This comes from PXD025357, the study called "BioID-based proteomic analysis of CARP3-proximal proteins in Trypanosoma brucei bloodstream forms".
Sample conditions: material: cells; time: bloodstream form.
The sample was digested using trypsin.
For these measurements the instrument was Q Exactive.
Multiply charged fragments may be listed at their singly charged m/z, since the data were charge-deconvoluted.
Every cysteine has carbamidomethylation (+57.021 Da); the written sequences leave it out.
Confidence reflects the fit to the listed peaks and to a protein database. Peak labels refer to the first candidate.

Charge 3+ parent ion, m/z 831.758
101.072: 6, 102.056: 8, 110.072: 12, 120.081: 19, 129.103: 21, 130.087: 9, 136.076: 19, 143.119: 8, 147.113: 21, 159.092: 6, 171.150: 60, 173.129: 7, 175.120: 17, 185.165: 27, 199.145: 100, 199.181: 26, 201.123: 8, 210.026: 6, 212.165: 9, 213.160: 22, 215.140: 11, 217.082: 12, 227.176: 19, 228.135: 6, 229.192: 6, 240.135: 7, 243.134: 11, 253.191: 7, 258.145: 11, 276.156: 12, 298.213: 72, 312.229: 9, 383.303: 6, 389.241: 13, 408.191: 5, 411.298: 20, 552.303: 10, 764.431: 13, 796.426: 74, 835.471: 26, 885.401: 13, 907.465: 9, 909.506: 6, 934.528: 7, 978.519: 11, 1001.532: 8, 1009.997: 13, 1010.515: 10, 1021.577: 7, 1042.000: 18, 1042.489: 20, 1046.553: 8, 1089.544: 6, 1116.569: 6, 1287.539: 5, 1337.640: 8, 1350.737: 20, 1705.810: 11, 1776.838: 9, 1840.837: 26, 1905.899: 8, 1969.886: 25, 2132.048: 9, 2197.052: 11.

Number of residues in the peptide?
Length: 22 residues.

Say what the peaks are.
y1 +K (147.113); y2 +E (276.156); y3 +L (389.241); y4 +Y (552.303); y6 +PF (796.426); y7 +L (909.506); y15²⁺ (885.401); y16 +A (1840.837); y17 +E (1969.886); y18²⁺ +I (1042.000); b2 +VV (199.145); b3 +V (298.213); b4 +I (411.298); y1-H2O (129.103); y1-NH3 (130.087); y2-H2O (258.145); y15-CH4SO (1705.810); y16-CH4SO (1776.838); y17-CH4SO (1905.899); y18-CH4SO²⁺ (1009.997); y19-CH4SO (2132.048); a2 (171.150); a4 (383.303); int. VI-CO (185.165); int. II-CO (199.181); int. VI (213.160); int. IE-CO (215.140); int. SE (217.082); int. II (227.176); int. IE (243.134); int. VVI (312.229); int. PFY (408.191); imm(E) (102.056); imm(H) (110.072); imm(F) (120.081); imm(Y) (136.076)

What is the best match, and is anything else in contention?
VVVIIEASEESGSM(ox)HLPFYLEK
Match confidence: secure, 99%
Could also be: none

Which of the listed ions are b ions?
b2, b3 and b4.

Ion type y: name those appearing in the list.
y1, y2, y3, y4, y6, y7, y15, y16, y17 and y18.

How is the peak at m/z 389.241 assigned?
For m/z 389.241, the assignment is y3: the last 3 residues (LEK), charge 1+.

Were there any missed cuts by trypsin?
Missed sites: 0.